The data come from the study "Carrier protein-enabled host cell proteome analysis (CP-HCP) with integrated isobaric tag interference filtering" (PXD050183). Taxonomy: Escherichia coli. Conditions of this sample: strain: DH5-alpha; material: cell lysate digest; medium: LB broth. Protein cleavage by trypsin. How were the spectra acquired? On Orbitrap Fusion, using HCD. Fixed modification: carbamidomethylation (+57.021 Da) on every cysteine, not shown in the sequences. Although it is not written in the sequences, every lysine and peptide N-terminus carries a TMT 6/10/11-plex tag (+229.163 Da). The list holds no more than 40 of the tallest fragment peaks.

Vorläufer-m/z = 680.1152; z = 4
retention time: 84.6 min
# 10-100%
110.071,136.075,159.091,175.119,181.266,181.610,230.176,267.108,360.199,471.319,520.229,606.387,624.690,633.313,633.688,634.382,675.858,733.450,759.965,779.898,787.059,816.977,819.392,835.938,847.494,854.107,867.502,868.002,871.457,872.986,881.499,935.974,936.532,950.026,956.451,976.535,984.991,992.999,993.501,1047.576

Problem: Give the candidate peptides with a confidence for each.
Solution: LQYVNEALKDEHWICGQR
Match confidence: confident
Could also be: none close

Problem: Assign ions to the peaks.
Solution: 175.119 y1 +R; 360.199 y3 +GQ; 520.229 y4 +C; 633.313 y5 +I; 819.392 y6 +W; 956.451 y7 +H; 835.938 y11++; 871.457 y12++ +A; 935.974 y13++ +E; 992.999 y14++ +N; 471.319 b2 +LQ; 634.382 b3 +Y; 733.450 b4 +V; 847.494 b5 +N; 976.535 b6 +E; 1047.576 b7 +A; 816.977 b10++ +LKD; 881.499 b11++ +E; 950.026 b12++ +H; 633.688 b12+++; 872.986 b11-NH3++; 606.387 a3; 675.858 precursor-NH3++++; 267.108 int(EH); 110.071 immonium H; 136.075 immonium Y; 159.091 immonium W; 993.501 y14++ iso1

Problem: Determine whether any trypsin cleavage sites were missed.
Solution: Uncut after K9; total 1.